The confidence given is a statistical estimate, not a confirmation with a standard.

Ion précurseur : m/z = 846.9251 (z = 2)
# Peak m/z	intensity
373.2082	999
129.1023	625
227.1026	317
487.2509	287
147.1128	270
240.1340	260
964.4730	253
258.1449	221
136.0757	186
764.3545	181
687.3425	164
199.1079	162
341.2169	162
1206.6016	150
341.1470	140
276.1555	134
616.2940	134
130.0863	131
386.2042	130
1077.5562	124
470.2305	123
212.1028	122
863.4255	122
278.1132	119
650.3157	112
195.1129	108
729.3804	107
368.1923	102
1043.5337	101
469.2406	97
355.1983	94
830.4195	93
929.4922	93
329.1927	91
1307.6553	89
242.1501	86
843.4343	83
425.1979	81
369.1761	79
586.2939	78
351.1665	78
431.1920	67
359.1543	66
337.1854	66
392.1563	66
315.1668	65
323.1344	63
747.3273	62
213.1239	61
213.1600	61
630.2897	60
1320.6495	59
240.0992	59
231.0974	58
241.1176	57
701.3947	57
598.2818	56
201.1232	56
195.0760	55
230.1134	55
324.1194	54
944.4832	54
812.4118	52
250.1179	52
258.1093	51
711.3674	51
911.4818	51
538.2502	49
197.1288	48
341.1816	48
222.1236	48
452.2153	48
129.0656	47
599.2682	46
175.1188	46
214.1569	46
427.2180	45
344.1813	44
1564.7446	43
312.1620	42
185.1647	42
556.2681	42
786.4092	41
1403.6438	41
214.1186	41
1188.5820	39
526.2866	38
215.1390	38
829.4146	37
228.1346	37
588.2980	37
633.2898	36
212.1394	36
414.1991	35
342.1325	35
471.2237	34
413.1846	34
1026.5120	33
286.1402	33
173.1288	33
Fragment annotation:
147.1128,y1 +K
276.1555,y2 +E
373.2082,y3 +P
650.3157,y5 +YN
764.3545,y6 +N
863.4255,y7 +V
964.4730,y8 +T
1077.5562,y9 +I
1307.6553,y11 +TE
1564.7446,y13 +EQ
258.1449,b2 +KE
386.2042,b3 +Q
487.2509,b4 +T
616.2940,b5 +E
729.3804,b6 +I
830.4195,b7 +T
929.4922,b8 +V
1043.5337,b9 +N
1206.6016,b10 +Y
1320.6495,b11 +N
129.1023,y1-H2O
130.0863,y1-NH3
355.1983,y3-H2O
633.2898,y5-NH3
747.3273,y6-NH3
240.1340,b2-H2O
241.1176,b2-NH3
368.1923,b3-H2O
369.1761,b3-NH3
469.2406,b4-H2O
598.2818,b5-H2O
599.2682,b5-NH3
711.3674,b6-H2O
812.4118,b7-H2O
911.4818,b8-H2O
1026.5120,b9-NH3
1188.5820,b10-H2O
588.2980,a5
173.1288,internal-TV-CO
197.1288,internal-IT-H2O
199.1079,internal-PE-CO
201.1232,internal-TV
212.1028,internal-NP
214.1186,internal-VN
215.1390,internal-IT
227.1026,internal-PE
230.1134,internal-QT
231.0974,internal-TE
240.0992,internal-EQ-H2O
250.1179,internal-NY-CO
258.1093,internal-EQ
278.1132,internal-NY
315.1668,internal-TVN
323.1344,internal-NPE-H2O
341.1470,internal-NPE
344.1813,internal-TEI
359.1543,internal-EQT
392.1563,internal-NYN
136.0757,Imm-Y
Best match: KEQTEITVNYNPEK
Confidence in the match: 99%
Calculated monoisotopic mass: 1691.8366 Da; Mass error: -0.6 ppm; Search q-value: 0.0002; Source protein: Probable cytosol aminopeptidase (pepA, Q73QZ3); Residues: 126-139; Species: Treponema denticola

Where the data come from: Sample organism: Treponema denticola ATCC 35405. Proteolytic enzyme: trypsin. Source instrument: Q Exactive.